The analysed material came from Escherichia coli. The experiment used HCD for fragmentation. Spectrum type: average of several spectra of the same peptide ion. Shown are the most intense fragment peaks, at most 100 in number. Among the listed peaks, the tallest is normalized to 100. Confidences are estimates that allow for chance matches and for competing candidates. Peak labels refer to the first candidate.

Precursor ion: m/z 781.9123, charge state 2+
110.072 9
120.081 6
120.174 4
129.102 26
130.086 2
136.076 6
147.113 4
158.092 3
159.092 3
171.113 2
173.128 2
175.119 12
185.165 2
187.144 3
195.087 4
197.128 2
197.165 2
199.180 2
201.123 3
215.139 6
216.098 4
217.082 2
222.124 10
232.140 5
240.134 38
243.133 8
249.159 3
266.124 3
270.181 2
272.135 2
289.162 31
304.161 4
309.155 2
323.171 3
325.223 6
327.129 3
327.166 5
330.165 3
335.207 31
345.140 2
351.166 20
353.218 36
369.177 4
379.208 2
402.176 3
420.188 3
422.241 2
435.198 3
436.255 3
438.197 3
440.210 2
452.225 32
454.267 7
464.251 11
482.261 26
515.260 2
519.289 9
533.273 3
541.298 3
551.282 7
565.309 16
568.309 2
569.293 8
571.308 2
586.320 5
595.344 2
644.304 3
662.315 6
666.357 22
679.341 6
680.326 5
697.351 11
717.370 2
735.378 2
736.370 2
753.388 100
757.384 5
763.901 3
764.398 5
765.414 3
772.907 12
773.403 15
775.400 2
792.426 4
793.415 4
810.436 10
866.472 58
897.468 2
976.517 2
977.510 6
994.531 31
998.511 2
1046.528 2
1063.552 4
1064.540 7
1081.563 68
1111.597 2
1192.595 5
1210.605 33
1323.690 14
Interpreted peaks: y1 +R = 175.119, y2 +G = 232.140, y3 +G = 289.162, y4 +Y = 452.225, y5 +L = 565.309, y6 +T = 666.357, y7 +S = 753.388, y8 +I = 866.472, y9 +Q = 994.531, y10 +S = 1081.563, y11 +E = 1210.605, y12 +L = 1323.690, b2 +Q[-17.0265]K = 240.134, b3 +L = 353.218, b4 +E = 482.261, b5 +S = 569.293, b6 +Q = 697.351, b7 +I = 810.436, b8 +S = 897.468, b9 +T = 998.511, b10 +L = 1111.597, y1-NH3 = 158.092, y3-NH3 = 272.135, y4-NH3 = 435.198, y7-H2O = 735.378, y9-H2O = 976.517, y9-NH3 = 977.510, y10-H2O = 1063.552, y10-NH3 = 1064.540, y11-H2O = 1192.595, b2-H2O = 222.124, b3-H2O = 335.207, b4-H2O = 464.251, b5-H2O = 551.282, b6-H2O = 679.341, b6-NH3 = 680.326, b7-H2O = 792.426, b7-NH3 = 793.415, a3 = 325.223, a4 = 454.267, a5 = 541.298, parent-H2O^2 = 772.907, parent-NH3^2 = 773.403, int IS-CO = 173.128, int TL-CO = 187.144, int TL-H2O = 197.128, int IS = 201.123, int TL = 215.139, int SQ = 216.098, int ES = 217.082, int LE = 243.133, int ESQ-H2O = 327.129, int LES = 330.165, int ESQ = 345.140, imm Y = 136.076, y7-H2O iso1 = 736.370
Candidate sequences: {"Q[-17.0265]KLESQISTLYGGR": "99%"}
Calculated monoisotopic mass: 1561.8100 Da; Share of listed intensity explained: 80%; Bond coverage: 12 of 13; Protein match: ATP-dependent zinc metalloprotease FtsH (ftsH, P0AAI3); Protein positions: 460-473; Species: Escherichia coli; Residues the ladder does not order: Q1-K2